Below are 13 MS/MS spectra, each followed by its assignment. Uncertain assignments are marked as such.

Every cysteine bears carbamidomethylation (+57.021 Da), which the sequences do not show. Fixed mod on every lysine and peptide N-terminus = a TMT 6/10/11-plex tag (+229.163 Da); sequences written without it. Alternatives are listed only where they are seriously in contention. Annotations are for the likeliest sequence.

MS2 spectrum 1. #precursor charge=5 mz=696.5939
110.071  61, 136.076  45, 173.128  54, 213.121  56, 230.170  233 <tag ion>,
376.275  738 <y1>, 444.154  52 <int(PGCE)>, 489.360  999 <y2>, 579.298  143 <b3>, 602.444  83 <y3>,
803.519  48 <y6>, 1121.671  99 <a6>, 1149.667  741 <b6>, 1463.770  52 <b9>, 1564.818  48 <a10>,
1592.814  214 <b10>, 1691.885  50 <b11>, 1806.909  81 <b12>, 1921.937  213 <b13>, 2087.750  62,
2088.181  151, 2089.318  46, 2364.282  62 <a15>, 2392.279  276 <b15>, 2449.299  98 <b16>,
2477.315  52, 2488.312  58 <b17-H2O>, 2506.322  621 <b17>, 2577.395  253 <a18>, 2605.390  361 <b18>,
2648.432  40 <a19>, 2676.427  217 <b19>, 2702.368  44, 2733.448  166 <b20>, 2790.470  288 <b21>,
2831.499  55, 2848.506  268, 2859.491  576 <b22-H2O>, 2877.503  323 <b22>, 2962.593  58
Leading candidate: SFDVNKPGCEVDDLKGGVAGGSILK (prob. 99%)
Modifications: only the fixed ones
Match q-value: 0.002

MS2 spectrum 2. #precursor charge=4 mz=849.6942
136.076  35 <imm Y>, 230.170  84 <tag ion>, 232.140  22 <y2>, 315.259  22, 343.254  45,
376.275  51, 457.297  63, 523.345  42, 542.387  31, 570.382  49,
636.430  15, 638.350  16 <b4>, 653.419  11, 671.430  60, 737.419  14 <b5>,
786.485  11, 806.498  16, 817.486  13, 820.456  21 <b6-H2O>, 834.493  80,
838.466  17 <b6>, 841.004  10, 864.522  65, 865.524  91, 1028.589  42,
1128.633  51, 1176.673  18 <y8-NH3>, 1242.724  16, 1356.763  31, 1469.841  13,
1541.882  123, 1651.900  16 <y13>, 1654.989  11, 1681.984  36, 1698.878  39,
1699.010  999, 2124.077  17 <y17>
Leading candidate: GFGFVTYATVEEVDAAMNARPHKVDGR (prob. 60%)

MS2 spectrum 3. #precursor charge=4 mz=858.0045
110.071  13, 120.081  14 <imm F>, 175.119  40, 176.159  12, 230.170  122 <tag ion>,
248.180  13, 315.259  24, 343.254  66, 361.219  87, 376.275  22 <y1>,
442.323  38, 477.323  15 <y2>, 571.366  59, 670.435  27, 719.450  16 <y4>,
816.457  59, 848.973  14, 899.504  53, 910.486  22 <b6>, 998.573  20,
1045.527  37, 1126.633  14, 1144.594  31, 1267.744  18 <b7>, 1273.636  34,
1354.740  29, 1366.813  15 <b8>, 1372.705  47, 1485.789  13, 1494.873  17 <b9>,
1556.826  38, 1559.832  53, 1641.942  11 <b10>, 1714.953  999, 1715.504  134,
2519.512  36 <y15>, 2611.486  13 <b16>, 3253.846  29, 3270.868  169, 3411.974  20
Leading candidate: FASFIDKVQFLEQQNKVLETK (prob. 90%)
Modifications: only the fixed ones
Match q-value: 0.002
Organism: Homo sapiens

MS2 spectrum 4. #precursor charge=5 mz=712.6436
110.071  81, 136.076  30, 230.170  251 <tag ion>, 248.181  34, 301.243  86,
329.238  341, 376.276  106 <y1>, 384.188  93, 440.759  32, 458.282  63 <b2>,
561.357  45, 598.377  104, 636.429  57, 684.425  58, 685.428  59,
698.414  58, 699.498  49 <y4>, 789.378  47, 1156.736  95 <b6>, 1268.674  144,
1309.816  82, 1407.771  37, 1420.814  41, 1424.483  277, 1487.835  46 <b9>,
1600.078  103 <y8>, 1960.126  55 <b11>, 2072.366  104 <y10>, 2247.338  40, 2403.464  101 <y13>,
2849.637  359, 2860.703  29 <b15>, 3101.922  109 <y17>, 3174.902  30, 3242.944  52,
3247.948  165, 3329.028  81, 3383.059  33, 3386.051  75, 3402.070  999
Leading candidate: LDIKLDSEDKDKEGKPLLK (prob. 90%)
Modifications: only the fixed ones
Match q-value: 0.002
Organism: Homo sapiens

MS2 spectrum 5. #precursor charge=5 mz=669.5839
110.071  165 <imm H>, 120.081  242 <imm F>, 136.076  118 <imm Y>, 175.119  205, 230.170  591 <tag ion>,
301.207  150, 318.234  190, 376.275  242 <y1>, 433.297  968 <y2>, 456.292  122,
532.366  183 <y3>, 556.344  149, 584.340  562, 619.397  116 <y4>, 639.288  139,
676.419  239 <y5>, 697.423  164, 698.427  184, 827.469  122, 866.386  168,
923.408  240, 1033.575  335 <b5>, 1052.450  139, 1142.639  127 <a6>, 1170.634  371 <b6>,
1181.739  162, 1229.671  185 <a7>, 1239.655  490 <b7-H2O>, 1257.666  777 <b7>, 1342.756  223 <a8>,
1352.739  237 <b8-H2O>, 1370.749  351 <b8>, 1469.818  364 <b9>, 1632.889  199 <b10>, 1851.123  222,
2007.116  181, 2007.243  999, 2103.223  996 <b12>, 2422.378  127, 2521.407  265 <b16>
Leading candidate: MEKGEHSIVYLKPSYAFGSVGK (prob. 99%)
Modifications: only the fixed ones
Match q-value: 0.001
Organism: Homo sapiens

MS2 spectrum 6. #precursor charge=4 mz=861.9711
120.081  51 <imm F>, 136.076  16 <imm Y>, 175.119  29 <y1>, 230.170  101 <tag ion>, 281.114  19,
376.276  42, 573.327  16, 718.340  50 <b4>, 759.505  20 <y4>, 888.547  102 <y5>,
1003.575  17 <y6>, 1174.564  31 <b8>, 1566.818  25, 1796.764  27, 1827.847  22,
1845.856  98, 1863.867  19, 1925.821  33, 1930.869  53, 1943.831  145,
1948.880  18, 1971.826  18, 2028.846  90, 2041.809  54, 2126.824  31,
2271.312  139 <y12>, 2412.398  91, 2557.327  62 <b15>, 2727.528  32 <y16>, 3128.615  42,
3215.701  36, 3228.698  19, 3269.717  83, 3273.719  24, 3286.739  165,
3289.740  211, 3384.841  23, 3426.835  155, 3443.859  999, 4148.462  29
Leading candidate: NMQDLVEDFKNKYEDEINKR (prob. 90%)
Modifications: only the fixed ones
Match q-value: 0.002
Organism: Homo sapiens

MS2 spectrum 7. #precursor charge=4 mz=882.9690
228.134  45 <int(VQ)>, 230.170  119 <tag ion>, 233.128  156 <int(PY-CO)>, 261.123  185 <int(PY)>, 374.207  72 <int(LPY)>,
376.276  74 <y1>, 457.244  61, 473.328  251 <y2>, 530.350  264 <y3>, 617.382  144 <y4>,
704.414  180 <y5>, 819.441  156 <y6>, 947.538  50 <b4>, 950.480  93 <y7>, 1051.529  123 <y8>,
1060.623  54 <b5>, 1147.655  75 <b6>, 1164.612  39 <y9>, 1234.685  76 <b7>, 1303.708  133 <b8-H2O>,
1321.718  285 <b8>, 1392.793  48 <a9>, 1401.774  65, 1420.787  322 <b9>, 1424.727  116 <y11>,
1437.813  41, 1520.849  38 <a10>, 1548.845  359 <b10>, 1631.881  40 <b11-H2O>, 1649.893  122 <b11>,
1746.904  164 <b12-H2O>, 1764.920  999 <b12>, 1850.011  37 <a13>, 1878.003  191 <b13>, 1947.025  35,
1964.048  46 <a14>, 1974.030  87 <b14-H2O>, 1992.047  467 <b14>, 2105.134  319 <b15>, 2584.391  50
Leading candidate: AKCELSSSVQTDINLPYLTMDSSGPK (prob. 99%)
Modifications: only the fixed ones
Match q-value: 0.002
Organism: Homo sapiens

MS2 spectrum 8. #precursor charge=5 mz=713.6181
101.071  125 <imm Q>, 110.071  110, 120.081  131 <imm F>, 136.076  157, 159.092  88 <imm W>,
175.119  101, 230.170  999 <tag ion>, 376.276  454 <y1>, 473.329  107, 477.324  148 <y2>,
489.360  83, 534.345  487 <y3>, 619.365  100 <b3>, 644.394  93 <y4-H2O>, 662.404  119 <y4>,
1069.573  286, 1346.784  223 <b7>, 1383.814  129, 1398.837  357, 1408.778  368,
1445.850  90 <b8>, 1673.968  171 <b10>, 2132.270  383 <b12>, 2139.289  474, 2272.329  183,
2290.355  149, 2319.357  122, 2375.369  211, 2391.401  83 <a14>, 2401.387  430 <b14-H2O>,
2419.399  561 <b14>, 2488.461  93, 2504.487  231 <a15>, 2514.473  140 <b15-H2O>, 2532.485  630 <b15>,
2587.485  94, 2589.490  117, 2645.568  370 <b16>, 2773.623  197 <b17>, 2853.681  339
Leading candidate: FLEQQNKVLDTKWTLLQEQGTK (prob. 99%)
Modifications: only the fixed ones
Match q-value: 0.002

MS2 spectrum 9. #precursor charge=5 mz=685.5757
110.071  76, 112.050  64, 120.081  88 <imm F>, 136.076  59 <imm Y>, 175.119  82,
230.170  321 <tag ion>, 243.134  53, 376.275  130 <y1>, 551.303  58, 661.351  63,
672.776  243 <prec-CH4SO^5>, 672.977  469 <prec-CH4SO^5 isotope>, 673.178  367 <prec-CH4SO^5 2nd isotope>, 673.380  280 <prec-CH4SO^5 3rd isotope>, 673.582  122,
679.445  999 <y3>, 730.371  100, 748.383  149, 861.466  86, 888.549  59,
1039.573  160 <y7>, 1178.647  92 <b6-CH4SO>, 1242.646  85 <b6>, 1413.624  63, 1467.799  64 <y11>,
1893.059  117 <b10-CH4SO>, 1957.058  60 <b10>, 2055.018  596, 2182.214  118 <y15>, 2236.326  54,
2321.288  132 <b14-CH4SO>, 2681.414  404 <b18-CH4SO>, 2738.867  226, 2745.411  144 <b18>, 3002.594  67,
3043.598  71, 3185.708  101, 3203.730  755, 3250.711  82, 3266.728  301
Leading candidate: EM(ox)YKTDLEKDIISDTSGDFRK (prob. 90%)
Modifications: oxidation on M2
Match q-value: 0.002

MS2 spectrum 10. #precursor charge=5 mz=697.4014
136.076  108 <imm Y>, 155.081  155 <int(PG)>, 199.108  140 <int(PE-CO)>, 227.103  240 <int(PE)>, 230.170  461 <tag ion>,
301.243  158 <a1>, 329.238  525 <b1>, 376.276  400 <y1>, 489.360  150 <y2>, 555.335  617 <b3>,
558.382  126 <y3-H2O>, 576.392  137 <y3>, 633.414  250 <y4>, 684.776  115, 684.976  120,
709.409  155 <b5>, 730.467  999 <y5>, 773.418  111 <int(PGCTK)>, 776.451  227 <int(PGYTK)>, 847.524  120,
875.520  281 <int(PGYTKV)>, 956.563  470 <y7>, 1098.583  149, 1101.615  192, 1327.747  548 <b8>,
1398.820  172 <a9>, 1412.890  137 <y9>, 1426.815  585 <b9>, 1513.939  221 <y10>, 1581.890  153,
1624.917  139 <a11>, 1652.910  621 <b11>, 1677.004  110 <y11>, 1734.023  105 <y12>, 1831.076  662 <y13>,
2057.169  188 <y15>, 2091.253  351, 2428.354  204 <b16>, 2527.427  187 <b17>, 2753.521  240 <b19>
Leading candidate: VPEPGCTKVPEPGYTKVPEPGSIK (prob. 99%)
Modifications: only the fixed ones
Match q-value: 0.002
Organism: Homo sapiens

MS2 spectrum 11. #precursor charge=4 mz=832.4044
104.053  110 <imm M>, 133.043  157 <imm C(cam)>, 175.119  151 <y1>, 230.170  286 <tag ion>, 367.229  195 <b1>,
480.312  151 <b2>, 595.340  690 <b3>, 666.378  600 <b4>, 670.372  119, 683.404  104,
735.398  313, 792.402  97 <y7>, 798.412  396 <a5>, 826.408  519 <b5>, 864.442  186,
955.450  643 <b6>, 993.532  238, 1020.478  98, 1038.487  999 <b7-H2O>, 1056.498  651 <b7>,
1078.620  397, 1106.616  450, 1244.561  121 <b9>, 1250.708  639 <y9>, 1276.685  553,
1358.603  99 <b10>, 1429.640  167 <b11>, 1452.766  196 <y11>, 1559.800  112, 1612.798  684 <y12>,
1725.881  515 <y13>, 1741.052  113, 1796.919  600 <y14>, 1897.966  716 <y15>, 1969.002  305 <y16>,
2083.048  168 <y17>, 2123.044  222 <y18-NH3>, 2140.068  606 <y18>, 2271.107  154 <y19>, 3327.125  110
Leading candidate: HLDACETMGNATAICSDKTGTLTMNR (prob. 99%)
Modifications: only the fixed ones
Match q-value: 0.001

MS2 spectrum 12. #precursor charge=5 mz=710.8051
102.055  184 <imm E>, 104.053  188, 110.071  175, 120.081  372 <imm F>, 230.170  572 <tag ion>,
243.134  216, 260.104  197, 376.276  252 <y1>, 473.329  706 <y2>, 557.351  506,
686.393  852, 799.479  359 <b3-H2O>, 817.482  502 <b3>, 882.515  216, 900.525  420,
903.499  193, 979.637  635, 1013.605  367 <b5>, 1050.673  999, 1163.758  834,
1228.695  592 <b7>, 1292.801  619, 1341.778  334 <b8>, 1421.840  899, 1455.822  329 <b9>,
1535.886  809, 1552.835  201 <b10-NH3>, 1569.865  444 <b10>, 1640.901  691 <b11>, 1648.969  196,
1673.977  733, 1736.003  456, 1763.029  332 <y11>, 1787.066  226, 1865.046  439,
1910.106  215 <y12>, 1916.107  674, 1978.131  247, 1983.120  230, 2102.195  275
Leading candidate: KDDPVTNLNNAFEVAEKYLDIPK (prob. 90%)
Modifications: only the fixed ones
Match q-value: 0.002
Organism: Homo sapiens

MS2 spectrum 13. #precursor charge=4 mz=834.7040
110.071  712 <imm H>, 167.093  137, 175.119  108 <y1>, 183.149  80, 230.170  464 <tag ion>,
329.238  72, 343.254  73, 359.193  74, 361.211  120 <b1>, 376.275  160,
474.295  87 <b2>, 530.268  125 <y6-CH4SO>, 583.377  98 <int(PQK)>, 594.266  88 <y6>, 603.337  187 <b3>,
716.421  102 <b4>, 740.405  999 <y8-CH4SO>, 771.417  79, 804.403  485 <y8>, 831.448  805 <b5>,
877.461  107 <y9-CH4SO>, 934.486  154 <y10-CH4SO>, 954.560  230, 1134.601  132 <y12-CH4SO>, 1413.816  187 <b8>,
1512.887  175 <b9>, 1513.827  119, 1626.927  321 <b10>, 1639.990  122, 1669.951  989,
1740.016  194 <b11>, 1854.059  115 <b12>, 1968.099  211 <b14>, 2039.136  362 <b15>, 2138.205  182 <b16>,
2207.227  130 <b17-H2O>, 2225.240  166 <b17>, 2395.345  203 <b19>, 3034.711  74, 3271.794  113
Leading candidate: MLEIDPQKVNINGGAVSLGHPIGM(ox)SGAR (prob. 99%)
Modifications: oxidation on M24
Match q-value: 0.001
Organism: Homo sapiens

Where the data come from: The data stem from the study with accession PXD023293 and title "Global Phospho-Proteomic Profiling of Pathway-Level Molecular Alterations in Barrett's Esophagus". The sample is from Homo sapiens. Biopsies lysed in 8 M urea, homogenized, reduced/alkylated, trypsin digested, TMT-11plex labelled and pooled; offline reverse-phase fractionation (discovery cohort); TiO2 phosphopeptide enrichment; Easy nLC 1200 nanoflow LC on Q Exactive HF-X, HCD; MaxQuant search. Protease: trypsin. Acquisition was done on Q Exactive HF-X. Multiply charged fragments may be listed at their singly charged m/z, since the data were charge-deconvoluted.